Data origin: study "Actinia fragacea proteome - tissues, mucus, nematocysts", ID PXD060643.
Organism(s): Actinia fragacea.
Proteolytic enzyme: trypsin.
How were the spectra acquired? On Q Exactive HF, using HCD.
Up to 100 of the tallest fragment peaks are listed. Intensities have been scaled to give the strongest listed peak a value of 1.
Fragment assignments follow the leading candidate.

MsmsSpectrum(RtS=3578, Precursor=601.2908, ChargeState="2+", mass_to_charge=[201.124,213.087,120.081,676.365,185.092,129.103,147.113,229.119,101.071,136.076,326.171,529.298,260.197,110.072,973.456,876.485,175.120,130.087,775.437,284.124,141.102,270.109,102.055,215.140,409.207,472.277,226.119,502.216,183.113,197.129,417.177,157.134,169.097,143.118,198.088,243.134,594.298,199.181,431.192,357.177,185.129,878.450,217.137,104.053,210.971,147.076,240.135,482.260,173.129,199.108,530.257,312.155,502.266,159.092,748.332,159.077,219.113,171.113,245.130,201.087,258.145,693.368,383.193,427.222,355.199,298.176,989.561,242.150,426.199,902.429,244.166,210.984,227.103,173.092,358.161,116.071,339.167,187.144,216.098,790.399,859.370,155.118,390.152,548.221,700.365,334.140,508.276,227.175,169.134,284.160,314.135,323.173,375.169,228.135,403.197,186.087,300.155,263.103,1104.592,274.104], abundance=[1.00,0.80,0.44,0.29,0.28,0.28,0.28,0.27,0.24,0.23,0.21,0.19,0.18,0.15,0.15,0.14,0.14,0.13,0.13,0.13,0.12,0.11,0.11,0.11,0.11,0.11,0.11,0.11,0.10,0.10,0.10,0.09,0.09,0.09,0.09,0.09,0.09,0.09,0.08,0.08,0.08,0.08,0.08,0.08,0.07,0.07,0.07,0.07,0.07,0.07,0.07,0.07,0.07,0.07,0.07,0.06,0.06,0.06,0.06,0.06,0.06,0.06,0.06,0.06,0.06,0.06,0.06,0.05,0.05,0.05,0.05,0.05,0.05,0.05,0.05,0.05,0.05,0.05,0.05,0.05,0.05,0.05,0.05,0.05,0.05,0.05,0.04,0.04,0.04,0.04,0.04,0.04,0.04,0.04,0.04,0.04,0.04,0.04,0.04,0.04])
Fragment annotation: 147.113: y_1 +K | 482.260: y_4 +STF | 700.365: y_6 +AF | 902.429: y_8 +SD | 973.456: y_9 +A | 229.119: b_2 +DI | 300.155: b_3 +A | 502.216: b_5 +SD | 129.103: y_1-H2O | 130.087: y_1-NH3 | 201.124: a_2 | 274.104: int. ASD | 334.140: int. DAF | 120.081: imm. F
Candidate peptides:
  DIASDAFSTFK, 65%
  something else, 35%
Measured neutral mass: 1200.567 Da